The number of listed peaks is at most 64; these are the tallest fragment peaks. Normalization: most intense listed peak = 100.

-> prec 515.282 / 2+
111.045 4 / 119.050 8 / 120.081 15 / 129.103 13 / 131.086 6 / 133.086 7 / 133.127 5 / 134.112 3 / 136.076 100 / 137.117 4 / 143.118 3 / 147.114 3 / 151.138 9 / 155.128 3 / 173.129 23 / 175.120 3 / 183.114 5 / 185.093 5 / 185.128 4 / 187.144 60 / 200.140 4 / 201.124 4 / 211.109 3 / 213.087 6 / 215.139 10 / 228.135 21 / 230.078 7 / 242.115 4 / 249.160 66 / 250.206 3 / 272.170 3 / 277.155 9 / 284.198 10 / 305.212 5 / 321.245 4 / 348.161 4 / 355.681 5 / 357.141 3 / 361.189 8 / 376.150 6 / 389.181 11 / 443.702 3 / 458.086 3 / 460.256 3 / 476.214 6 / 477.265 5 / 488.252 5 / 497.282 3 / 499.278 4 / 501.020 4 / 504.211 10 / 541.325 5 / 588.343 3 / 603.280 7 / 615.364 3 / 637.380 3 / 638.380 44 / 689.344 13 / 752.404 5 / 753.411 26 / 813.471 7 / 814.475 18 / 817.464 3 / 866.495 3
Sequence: YIDPSGFVK(+4.03)
Match confidence: 0.99
Theoretical neutral mass: 1028.5481 Da
Share of listed intensity explained: 48%
Organism: Homo sapiens
Neutral mass: 1028.549 Da
Stretches of unproven order: S5-F7
Identified fragments: 136.076 = imm. Y | 249.160 = a2 | 638.380 = y6 | 753.411 = y7 | 120.081 = imm. F | 389.181 = internal PSGF | 277.155 = b2 | 151.138 = y1 | 213.087 = internal DP | 133.127 = y1-H2O | 541.325 = y5 | 488.252 = internal PSGFV | 185.093 = internal PS | 242.115 = internal PSG | 250.206 = y2 | 357.141 = internal DPSG | 866.495 = y8 | 134.112 = y1-NH3

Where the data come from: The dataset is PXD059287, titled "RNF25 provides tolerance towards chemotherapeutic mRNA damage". Organism of origin: Homo sapiens. The study asks how cells tolerate RNA damage caused by the chemotherapeutic nucleoside analogue azacytidine, and identifies RNF25 as a resistance factor and GCN1/GCN2 as mediators of the integrated stress response. Triple-SILAC-labelled HAP1 cells of different genotypes (control AAVS, RNF25, GCN1 or GCN2 knockout) were treated with cytidine or azacytidine for 4 hours. Labels were pooled, and ubiquitylome (diGly) and phosphoproteome enrichments were analysed. SILAC HAP1 lysates (RIPA, 500 mM NaCl, sonication) pooled 1:1:1, acetone precipitated, trypsin digested; diGly antibody or TiO2 enrichment, SCX fractionation, StageTips; nanoLC C18 55 cm, DDA top15 HCD on Orbitrap. Sample details: strain: HAP1; material: cells; dose: 5 µM; time: 4 hours; extract: diGly (ubiquitin remnant) peptide enrichment. The protease used was trypsin. Mass spectrometer Q Exactive Plus, fragmentation HCD.